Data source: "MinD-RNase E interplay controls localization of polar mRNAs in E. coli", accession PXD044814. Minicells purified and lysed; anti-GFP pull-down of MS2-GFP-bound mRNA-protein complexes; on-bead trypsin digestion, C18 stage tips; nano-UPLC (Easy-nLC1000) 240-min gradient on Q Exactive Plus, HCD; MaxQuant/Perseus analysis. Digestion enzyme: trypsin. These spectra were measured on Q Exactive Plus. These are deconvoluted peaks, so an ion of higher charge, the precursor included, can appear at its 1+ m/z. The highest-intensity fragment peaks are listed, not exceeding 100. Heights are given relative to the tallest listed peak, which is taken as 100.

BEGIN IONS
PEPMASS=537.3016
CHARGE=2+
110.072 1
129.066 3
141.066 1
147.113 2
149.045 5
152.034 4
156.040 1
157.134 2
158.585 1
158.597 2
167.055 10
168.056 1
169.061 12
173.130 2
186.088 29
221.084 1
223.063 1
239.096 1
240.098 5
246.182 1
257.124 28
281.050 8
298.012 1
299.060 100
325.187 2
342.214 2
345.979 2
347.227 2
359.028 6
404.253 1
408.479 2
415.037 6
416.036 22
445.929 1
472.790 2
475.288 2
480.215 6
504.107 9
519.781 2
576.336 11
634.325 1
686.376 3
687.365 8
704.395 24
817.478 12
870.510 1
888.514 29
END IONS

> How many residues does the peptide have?
The peptide has 11 residues.

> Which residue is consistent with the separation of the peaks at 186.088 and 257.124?
The spacing comes out at 71.036. That corresponds to alanine (A), residue mass 71.037.

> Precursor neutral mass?
Taking the proton mass 1.00728 off the m/z and then multiplying by 2 gives 1072.589 Da.

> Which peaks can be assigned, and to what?
147.113 -> y(1) +K; 246.182 -> y(2) +V; 347.227 -> y(3) +T; 404.253 -> y(4) +G; 475.288 -> y(5) +A; 576.336 -> y(6) +T; 704.395 -> y(7) +Q; 817.478 -> y(8) +I; 888.514 -> y(9) +A; 186.088 -> b(2) +GQ; 257.124 -> b(3) +A; 687.365 -> y(7)-NH3; 870.510 -> y(9)-H2O; 169.061 -> b(2)-NH3; 240.098 -> b(3)-NH3; 129.066 -> int(AG)

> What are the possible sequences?
GQAIQTAGTVK, probability 0.99

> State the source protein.
Peptide chain release factor 3 (prfC, P0A7I6), residues 37 to 47.